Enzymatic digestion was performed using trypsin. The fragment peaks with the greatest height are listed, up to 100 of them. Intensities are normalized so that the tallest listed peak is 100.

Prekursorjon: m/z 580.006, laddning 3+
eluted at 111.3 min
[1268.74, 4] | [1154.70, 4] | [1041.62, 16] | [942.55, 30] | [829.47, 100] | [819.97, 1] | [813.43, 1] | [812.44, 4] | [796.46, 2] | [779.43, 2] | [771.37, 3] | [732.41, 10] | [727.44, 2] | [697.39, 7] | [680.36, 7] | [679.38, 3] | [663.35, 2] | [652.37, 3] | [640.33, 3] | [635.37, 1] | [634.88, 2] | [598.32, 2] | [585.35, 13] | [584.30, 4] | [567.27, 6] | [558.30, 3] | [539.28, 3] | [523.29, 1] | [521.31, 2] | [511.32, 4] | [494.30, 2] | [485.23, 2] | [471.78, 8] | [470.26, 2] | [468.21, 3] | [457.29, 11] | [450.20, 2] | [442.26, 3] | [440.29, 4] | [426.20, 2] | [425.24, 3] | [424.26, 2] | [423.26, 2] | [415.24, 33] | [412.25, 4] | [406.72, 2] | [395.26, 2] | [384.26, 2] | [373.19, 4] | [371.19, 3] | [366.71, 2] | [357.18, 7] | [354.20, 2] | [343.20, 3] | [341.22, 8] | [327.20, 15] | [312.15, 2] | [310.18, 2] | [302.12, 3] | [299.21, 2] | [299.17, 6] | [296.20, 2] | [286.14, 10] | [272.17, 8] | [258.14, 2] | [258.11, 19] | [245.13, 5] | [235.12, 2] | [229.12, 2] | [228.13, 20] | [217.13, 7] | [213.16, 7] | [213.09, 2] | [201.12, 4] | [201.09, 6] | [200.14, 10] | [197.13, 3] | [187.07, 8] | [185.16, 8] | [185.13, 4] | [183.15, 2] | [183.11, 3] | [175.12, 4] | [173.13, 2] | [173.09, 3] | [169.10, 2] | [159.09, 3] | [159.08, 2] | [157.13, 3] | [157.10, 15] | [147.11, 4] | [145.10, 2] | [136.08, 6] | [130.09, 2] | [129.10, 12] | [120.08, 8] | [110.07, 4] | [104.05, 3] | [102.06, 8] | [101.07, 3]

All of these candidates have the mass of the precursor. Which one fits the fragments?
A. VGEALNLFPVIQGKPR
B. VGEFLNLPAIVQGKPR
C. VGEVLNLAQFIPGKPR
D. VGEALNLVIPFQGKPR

D, that is, VGEALNLVIPFQGKPR.

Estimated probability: 99%
Interpreted peaks:
y7 829.47
y7^2 415.24
y8 942.55
internal LN 228.13
internal GEA 258.11
y9 1041.62
internal NLV 327.20
b2 157.10
y5 585.35
a2 129.10
y4 457.29
internal LN-CO 200.14
b3 286.14
y6 732.41
imm F 120.08
internal LNL 341.22
internal LV-CO 185.16
imm E 102.06
internal GE 187.07
y8^2 471.78
y2 272.17
internal LV 213.16
b7 697.39
b7-NH3 680.36
internal PF-CO 217.13
b4 357.18
b6-NH3 567.27
internal EA 201.09
internal ALN 299.17
internal PF 245.13
y1 175.12
internal AL 185.13
y7-NH3 812.44
internal PFQ 373.19
internal LNLV 440.29
y11 1268.74
b6 584.30
y10 1154.70
internal AL-CO 157.13
internal EA-CO 173.09
internal PFQGK 558.30
internal GEAL 371.19
a5 442.26
imm Q 101.07
b7-H2O 679.38
b8 796.46
y9^2 521.31
internal GE-CO 159.08
b5 470.26
b8-NH3 779.43
y6^2 366.71
y7-NH3^2 406.72
y15^2 819.97